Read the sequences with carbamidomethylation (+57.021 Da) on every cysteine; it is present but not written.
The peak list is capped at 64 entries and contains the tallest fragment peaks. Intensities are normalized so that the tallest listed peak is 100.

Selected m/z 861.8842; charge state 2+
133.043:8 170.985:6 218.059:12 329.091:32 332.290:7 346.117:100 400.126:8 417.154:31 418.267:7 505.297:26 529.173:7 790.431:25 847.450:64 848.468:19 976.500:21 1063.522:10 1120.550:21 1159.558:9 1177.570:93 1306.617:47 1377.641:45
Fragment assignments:
ion	m/z
y(4)	418.267
y(5) +S	505.297
y(8) +PST	790.431
y(9) +G	847.450
y(10) +E	976.500
y(11) +S	1063.522
y(12) +G	1120.550
y(13) +G	1177.570
y(14) +E	1306.617
y(15) +A	1377.641
b(2) +CG	218.059
b(3) +Q	346.117
b(4) +A	417.154
y(13)-H2O	1159.558
b(3)-NH3	329.091
b(4)-NH3	400.126
b(5)-NH3	529.173
a(1)	133.043
Best candidate: CGQAEGGSEGPSTSGTLK (0.99)
Calculated monoisotopic mass: 1721.7526 Da; Precursor error: +0.7 ppm; Peptide ends: one end was not made by the enzyme

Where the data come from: The digest was prepared with trypsin. The instrument used was Q Exactive Plus.